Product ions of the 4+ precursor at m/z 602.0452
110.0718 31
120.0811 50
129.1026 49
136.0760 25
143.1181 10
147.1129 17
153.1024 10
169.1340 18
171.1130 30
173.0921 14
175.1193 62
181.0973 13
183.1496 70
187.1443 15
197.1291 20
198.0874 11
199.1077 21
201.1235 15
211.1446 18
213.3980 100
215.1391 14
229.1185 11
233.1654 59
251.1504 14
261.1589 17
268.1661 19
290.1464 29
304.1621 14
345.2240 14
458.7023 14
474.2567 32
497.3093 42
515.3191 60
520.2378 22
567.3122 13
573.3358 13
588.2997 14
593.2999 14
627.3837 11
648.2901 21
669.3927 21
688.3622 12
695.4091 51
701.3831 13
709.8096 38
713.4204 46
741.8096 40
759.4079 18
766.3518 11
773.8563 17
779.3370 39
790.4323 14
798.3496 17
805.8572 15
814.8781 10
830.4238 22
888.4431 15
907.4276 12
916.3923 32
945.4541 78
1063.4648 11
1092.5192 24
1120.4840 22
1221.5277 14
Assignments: 175.1193 = y1 +R; 290.1464 = y2 +D; 520.2378 = y4 +TE; 648.2901 = y5 +Q; 779.3370 = y6 +M; 916.3923 = y7 +H; 458.7023 = y7^2+; 1063.4648 = y8 +F; 1120.4840 = y9 +G; 1221.5277 = y10 +T; 741.8096 = y13^2+ +GGM[+15.9949]; 798.3496 = y14^2+ +L; 515.3191 = b5; 713.4204 = b7 +PT; 709.8096 = y13-CH4SO^2+; 766.3518 = y14-CH4SO^2+; 497.3093 = b5-H2O; 695.4091 = b7-H2O; 268.1661 = int. PLG; 110.0718 = imm H; 120.0811 = imm F
Interpretation: KLTATPTPLGGM[+15.9949]TGFHMQTEDR
Confidence: 99%
Mods: oxidation on M12; Chemical formula: C102H165N29O34S2; Bonds covered: 13 of 21; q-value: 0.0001; From protein: Splicing factor 3B subunit 1 (SF3B1, O75533); Position in protein: 430-451

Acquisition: Enzyme: trypsin. The data were collected using HCD fragmentation.